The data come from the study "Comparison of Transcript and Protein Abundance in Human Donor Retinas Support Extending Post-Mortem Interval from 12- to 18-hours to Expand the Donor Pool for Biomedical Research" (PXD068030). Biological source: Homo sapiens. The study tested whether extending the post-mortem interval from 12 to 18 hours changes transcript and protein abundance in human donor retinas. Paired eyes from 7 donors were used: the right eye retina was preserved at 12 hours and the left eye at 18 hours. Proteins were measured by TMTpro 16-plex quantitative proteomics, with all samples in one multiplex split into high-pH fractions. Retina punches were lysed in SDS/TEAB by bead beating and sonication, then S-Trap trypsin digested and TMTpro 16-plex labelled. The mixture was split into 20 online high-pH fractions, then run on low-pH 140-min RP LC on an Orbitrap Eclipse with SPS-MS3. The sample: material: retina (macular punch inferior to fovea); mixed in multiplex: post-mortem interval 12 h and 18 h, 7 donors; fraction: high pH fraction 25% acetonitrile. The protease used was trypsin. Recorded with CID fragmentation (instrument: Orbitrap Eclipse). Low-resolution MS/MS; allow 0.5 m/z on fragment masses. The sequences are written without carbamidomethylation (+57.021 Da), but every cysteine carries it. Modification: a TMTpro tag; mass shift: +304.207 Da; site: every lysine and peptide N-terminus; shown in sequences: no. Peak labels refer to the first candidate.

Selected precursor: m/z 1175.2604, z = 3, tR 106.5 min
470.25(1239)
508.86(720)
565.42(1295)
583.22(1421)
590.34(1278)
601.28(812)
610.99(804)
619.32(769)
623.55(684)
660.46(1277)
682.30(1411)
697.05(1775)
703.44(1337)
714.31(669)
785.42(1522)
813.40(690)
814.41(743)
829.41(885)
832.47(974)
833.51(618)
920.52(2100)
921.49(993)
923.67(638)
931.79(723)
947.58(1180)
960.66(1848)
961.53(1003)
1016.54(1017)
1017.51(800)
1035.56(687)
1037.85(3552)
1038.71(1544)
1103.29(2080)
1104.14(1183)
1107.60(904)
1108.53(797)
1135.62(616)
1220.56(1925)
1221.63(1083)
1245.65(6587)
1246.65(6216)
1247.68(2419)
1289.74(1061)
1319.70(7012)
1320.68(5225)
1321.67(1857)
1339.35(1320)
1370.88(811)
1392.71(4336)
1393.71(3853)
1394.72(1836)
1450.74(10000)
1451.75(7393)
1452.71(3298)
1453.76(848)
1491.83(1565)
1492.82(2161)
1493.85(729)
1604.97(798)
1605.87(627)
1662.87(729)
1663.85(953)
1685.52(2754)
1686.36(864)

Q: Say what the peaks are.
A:
619.32 y6
920.52 y9
1035.56 y10
1245.65 y12
623.55 y12^2
1392.71 y13
697.05 y13^2
1491.83 y14
1604.97 y15
931.79 y17^2
1037.85 y19^2
1103.29 y20^2
590.34 b3
703.44 b4
832.47 b5
947.58 b6
1107.60 b7
1220.56 b8
610.99 b8^2
1319.70 b9
1450.74 b10
1662.87 b12
960.66 b14^2
601.28 y6-H2O
814.41 b5-H2O
833.51 b5 isotope
921.49 y9 isotope
1108.53 b7 isotope
1221.63 b8 isotope
1246.65 y12 isotope
1320.68 b9 isotope
1393.71 y13 isotope
1451.75 b10 isotope
1605.87 y15 isotope

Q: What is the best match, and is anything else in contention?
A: DAVLEDCLVMPDQEIVFPLDMGIVGHVAH, 0.99

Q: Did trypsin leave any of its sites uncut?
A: Zero missed sites.